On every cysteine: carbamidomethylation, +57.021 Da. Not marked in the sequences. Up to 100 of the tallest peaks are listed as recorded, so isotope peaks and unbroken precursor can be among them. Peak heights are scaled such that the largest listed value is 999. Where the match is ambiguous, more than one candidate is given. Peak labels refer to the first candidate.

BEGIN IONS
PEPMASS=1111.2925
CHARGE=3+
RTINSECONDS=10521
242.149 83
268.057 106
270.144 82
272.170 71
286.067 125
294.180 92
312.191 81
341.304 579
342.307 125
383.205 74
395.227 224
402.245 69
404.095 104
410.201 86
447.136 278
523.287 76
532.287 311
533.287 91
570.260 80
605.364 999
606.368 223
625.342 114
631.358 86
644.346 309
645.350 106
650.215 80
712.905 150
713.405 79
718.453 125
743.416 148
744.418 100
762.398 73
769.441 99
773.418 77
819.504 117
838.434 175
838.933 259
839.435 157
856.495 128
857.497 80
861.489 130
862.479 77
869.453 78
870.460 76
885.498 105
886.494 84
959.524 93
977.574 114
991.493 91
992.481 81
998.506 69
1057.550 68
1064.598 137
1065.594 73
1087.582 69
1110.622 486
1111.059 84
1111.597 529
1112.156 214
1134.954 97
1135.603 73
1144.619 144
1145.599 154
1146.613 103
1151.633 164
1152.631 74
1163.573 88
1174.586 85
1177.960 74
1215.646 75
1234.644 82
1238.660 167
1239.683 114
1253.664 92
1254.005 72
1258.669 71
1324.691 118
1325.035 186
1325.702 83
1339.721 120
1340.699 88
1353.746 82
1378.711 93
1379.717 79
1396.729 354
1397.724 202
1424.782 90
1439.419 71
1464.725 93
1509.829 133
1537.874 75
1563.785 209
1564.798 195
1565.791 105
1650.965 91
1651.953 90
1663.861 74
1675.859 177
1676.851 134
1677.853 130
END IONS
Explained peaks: 294.180 -> y(2) +FK | 395.227 -> y(3) +T | 605.364 -> y(5) +PI | 718.453 -> y(6) +L | 819.504 -> y(7) +T | 977.574 -> y(9) +SA | 1064.598 -> y(10) +S | 1151.633 -> y(11) +S | 1238.660 -> y(12) +S | 1339.721 -> y(13) +T | 1396.729 -> y(14) +G | 1509.829 -> y(15) +L | 625.342 -> b(5) | 885.498 -> b(7) +FI | 1353.746 -> b(12) | 1424.782 -> b(13) +A | 712.905 -> b(13) 2+ | 1537.874 -> b(14) +L | 769.441 -> b(14) 2+ | 1650.965 -> b(15) +I | 1378.711 -> y(14)-H2O | 1663.861 -> y(17)-H2O | 857.497 -> a(7) | 242.149 -> int ALG | 312.191 -> int TLP | 383.205 -> int PWV | 606.368 -> y(5) isotope | 713.405 -> b(13) 2+ isotope | 886.494 -> b(7) isotope | 1065.594 -> y(10) isotope | 1152.631 -> y(11) isotope | 1379.717 -> y(14)-H2O isotope | 1397.724 -> y(14) isotope
Suggested sequence: KNPWVFIGGLLQALITALGTSSSSATLPITFK
Reliability: 0.99
Error: -1.0 ppm
Intensity explained: 35%
Cleavages seen: 18 of 31
Source protein: Excitatory amino acid transporter 1 (Slc1a3, P56564)
Position in protein: 343-374
Taxon: Mus musculus
Measured neutral mass: 3330.856 Da

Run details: Sample: Mus musculus. The protein sample was treated with trypsin for digestion. Fragmentation was carried out by HCD, with Q Exactive Plus as the instrument.